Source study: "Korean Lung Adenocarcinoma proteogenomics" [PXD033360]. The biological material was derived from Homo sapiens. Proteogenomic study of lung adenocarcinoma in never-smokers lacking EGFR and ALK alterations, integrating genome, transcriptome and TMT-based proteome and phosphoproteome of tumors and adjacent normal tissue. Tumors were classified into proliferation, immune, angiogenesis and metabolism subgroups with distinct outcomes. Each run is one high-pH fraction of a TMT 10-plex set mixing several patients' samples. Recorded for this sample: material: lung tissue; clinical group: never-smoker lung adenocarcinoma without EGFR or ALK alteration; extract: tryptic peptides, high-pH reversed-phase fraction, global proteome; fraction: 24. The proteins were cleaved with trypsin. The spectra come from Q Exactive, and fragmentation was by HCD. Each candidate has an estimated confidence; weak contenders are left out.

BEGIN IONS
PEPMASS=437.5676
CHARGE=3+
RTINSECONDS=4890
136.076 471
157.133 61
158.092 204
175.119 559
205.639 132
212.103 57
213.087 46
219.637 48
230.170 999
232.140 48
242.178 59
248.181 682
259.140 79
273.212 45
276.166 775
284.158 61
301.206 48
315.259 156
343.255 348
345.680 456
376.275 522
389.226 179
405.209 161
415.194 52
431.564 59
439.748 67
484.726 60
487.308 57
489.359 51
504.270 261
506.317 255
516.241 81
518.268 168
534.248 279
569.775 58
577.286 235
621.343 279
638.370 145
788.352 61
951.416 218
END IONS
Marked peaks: 136.076 is Imm-Y; 158.092 is y1-NH3+; 175.119 is y1+; 230.170 is tag ion; 259.140 is y2-NH3+; 276.166 is y2+; 315.259 is a1+; 343.255 is b1+; 345.680 is y5++; 389.226 is b4++; 405.209 is y3+; 415.194 is int REQ[Deamidated]; 431.564 is precursor-H2O+++; 484.726 is y7++; 506.317 is b2+; 516.241 is y4-H2O+; 518.268 is b6++; 534.248 is y4+; 621.343 is b3+; 788.352 is y6-NH3+; 951.416 is y7-NH3+
Suggested sequence: [TMT6plex]-IYDREQ[Deamidated]TR
Conf.: confident, 99%
Alternative assignments: none close
Modifications: a TMT 6/10/11-plex tag on the N-terminus and deamidation on Q6
Chemical formula: C53[13C]4H92N15[15N]O19
Precursor error: -1.5 ppm
Explained intensity: 69%
Backbone bonds with an ion: 7 of 7
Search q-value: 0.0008
Source protein: Ras GTPase-activating-like protein IQGAP1 (IQGAP1, P46940)
Location: 95-102
Species: Homo sapiens
Observed mass: 1309.681 Da
Order not shown by the fragments: none